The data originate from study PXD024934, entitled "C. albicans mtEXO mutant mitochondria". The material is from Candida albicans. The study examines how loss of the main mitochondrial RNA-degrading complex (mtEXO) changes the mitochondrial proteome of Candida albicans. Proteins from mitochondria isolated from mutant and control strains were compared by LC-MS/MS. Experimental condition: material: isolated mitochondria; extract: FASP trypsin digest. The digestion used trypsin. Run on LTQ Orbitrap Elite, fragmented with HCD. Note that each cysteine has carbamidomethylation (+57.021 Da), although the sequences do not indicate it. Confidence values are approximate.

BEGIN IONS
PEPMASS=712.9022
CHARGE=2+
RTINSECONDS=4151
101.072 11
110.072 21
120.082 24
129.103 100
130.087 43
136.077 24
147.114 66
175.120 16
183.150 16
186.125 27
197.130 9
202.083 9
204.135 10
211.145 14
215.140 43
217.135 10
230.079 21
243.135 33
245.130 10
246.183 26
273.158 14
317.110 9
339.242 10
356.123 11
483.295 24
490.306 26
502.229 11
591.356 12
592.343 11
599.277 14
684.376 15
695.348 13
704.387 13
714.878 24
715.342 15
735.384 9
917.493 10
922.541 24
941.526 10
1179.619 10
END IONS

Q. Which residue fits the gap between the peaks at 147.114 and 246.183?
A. The spacing of 99.069 matches valine (V), whose residue mass is 99.068.

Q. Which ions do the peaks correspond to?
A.
m/z 147.11: y1 +K
m/z 246.18: y2 +V
m/z 490.31: y4 +PF
m/z 591.36: y5 +T
m/z 941.53: y8 +NHV
m/z 243.14: b2 +EL
m/z 735.38: b6
m/z 1179.62: b10
m/z 129.10: y1-H2O
m/z 130.09: y1-NH3
m/z 917.49: b8-H2O
m/z 215.14: a2
m/z 704.39: parent-NH3++
m/z 217.14: internal-PF-CO
m/z 245.13: internal-PF
m/z 101.07: imm Q
m/z 110.07: imm H
m/z 120.08: imm F

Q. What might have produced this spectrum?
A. ELLQNHVTPFVK
Match confidence: very high
Competing matches: none close

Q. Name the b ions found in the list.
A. b2, b6 and b10.

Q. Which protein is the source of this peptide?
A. Cullin (CDC53, Q5AJB7), residues 626 to 637.

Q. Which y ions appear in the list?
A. y1, y2, y4, y5 and y8.